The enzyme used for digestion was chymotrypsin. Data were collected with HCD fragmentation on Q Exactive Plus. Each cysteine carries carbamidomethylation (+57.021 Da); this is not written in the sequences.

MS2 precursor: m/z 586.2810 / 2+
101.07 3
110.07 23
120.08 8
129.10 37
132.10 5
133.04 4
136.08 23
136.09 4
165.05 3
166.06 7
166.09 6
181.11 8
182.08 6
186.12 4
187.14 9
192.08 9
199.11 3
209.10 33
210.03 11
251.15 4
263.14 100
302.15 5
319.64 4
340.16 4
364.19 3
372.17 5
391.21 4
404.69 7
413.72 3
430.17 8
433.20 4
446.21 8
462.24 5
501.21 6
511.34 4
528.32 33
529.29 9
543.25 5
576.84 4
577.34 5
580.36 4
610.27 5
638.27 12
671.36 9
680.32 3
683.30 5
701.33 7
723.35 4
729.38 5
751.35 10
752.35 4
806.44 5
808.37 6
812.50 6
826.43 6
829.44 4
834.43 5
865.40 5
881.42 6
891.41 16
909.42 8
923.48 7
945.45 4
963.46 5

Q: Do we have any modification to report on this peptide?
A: No, none to report.

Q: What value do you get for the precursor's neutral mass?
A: 1170.547 Da, from (m/z − 1.00728) × 2.

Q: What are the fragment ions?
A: 166.09: y(1) +F, 263.14: y(2) +P, 364.19: y(3) +T, 963.46: y(8), 209.10: b(2) +AH, 372.17: b(3) +Y, 501.21: b(4) +E, 638.27: b(5) +H, 319.64: b(5)²⁺, 751.35: b(6) +L, 808.37: b(7) +G, 404.69: b(7)²⁺, 909.42: b(8) +T, 945.45: y(8)-H2O, 891.41: b(8)-H2O, 446.21: b(8)-H2O²⁺, 181.11: a(2), 610.27: a(5), 723.35: a(6), 881.42: a(8), 199.11: internal TP, 251.15: internal HL, 430.17: internal HYE, 110.07: Imm-H, 120.08: Imm-F, 136.08: Imm-Y

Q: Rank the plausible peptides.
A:
1. AHYEHLGTPF | 99%

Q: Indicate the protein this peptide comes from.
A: NCK-interacting protein with SH3 domain (NCKIPSD, Q9NZQ3), residues 521 to 530.

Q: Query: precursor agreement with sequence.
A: Calc. m/z 586.2802, error +1.4 ppm.